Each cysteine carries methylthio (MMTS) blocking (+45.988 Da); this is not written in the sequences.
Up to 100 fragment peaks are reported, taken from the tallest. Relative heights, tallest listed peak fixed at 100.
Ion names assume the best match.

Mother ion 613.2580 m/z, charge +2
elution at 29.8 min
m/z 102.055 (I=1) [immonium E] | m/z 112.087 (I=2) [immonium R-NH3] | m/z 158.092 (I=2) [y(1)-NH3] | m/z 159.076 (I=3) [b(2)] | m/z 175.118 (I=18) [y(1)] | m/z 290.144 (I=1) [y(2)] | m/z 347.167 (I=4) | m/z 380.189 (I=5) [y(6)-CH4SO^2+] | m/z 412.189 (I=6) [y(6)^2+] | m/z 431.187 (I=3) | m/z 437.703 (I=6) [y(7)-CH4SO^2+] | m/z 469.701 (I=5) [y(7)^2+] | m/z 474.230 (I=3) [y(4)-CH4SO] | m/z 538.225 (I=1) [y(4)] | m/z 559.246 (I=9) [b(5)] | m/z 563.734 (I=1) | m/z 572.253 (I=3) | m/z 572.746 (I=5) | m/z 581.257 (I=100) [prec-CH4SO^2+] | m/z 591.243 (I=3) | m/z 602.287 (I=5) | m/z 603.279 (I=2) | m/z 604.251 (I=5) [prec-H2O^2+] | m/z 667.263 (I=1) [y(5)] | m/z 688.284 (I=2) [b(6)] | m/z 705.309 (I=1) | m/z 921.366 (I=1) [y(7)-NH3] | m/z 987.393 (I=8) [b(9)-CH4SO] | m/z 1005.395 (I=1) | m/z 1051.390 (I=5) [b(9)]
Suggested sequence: TGEDRETM(ox)DR (99%)
Modified residues: oxidation on M8; Theoretical neutral mass: 1224.5041 Da; Precursor mass error: -2.1 ppm; Bonds covered: 7 of 9; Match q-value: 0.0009

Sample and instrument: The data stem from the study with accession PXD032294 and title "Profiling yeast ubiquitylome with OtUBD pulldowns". The sample is from Saccharomyces cerevisiae. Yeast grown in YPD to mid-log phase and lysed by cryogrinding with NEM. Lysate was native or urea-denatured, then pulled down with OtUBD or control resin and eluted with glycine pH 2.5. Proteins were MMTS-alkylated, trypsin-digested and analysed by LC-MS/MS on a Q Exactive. Sample details: material: whole cell lysate, affinity pulldown eluate; medium: YPD; time: mid-exponential phase. Protease used: trypsin. Mass spectrometer used: Q Exactive.